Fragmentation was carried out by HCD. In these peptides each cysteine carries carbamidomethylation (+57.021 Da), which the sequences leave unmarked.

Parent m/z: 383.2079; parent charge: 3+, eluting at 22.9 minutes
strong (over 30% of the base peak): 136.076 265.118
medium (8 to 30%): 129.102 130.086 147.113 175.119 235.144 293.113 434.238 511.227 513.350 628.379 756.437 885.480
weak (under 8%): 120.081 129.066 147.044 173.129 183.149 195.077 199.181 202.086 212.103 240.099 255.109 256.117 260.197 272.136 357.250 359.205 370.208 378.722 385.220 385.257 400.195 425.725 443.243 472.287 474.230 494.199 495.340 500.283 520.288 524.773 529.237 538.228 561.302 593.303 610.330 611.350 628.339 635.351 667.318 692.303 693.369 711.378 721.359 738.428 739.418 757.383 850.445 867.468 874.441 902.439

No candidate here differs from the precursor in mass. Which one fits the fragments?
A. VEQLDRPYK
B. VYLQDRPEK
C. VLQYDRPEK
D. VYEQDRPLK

D
Matched b and y fragment ions: 2 for A, 4 for B, 2 for C and 10 for D.

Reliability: 0.99
Annotated peaks: 129.102 [y1-H2O]; 130.086 [y1-NH3]; 136.076 [imm. Y]; 147.113 [y1]; 235.144 [a2]; 260.197 [y2]; 265.118 [YE-CO internal]; 272.136 [DR internal]; 293.113 [YE internal]; 357.250 [y3]; 370.208 [y6-NH3^2+]; 378.722 [y6^2+]; 400.195 [QDR internal]; 434.238 [y7-H2O^2+]; 443.243 [y7^2+]; 495.340 [y4-H2O]; 513.350 [y4]; 524.773 [y8^2+]; 529.237 [EQDR internal]; 611.350 [y5-NH3]; 628.379 [y5]; 738.428 [y6-H2O]; 739.418 [y6-NH3]; 756.437 [y6]; 867.468 [y7-H2O]; 885.480 [y7]